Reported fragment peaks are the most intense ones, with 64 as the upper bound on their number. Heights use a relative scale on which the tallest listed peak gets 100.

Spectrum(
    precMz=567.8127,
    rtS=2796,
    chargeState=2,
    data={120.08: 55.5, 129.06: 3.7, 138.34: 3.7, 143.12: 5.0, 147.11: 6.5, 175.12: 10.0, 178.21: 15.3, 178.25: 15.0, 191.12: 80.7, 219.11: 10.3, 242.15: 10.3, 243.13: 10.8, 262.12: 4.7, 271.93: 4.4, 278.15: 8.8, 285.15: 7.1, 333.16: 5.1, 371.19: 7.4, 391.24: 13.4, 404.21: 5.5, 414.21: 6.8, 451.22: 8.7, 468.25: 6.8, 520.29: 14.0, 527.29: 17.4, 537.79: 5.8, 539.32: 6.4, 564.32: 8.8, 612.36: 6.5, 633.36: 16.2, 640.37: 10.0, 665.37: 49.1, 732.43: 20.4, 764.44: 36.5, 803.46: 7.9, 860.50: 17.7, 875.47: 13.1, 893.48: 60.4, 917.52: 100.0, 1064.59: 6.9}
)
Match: AGIEVTLFER
Conf.: 99%
PTMs: none | Molecular formula: C51H83N13O16 | Precursor error: +2.4 ppm | Bonds covered: 7 of 9 | Measured neutral mass: 1133.611 Da | Residues whose order the peaks leave open: A1-G2, F8-E9
Assignments: 893.48 -> y7; 120.08 -> imm. F; 665.37 -> y5; 764.44 -> y6; 875.47 -> y7-H2O; 242.15 -> b3; 175.12 -> y1; 564.32 -> y4; 451.22 -> y3; 371.19 -> b4; 129.06 -> b2

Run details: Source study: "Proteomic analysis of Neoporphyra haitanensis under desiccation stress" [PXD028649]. Taxonomy: Pyropia haitanensis. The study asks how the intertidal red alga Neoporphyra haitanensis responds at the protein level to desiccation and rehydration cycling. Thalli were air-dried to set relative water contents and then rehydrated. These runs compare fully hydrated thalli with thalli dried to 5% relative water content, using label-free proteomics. Conditions of this sample: material: thalli; treatment: hydrated (control). Proteolysis: trypsin. Fragmentation was carried out by HCD, with Orbitrap Fusion Lumos as the instrument.